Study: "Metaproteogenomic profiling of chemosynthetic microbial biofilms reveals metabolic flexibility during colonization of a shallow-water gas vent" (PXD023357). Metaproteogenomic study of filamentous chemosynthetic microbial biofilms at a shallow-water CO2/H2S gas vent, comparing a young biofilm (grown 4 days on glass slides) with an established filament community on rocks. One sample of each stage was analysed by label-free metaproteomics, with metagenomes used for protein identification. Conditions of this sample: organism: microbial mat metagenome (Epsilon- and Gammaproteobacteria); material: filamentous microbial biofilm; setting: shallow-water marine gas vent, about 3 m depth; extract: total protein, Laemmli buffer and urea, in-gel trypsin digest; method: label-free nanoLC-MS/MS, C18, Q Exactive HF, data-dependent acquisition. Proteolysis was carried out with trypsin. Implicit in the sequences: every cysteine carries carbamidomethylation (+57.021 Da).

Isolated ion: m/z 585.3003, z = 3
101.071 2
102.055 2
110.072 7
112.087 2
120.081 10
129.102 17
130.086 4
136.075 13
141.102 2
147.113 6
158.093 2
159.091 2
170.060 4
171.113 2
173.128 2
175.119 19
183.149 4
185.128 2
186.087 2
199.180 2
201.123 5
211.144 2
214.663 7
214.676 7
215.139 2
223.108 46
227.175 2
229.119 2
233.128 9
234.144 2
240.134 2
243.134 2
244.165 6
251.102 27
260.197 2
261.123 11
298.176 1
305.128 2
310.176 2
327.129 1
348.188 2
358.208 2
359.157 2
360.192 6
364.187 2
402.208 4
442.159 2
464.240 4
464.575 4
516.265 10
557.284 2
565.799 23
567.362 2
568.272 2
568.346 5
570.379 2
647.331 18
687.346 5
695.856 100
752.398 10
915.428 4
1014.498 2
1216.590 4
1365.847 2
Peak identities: {"y1": 175.119, "y7++": 402.208, "y9++": 516.265, "y10++": 565.799, "y11++": 647.331, "y12++": 695.856, "y12+++": 464.240, "y13++": 752.398, "b2": 251.102, "b3": 364.187, "y1-NH3": 158.093, "y5-NH3": 557.284, "y8-NH3": 915.428, "y9-NH3": 1014.498, "y12-NH3++": 687.346, "a2": 223.108, "int IP-CO": 183.149, "int VE-CO": 201.123, "int IP": 211.144, "int VE": 229.119, "int PY-CO": 233.128, "int PY": 261.123, "int EQT": 359.157, "int PYV": 360.192, "immonium Q": 101.071, "immonium E": 102.055, "immonium R-NH3": 112.087, "immonium Y": 136.075, "y12+++ M+1": 464.575}
Proposed peptides:
1. SYIPYVVEQTGRGER [99%]
Modified residues: none
Chemical formula: C77H120N22O25
Calculated mass: 1752.8795 Da
Precursor mass error: -0.2 ppm
Cleavages seen: 7 of 14
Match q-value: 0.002
Residues whose order the peaks leave open: S1-Y2, V7-E8, Q9-E14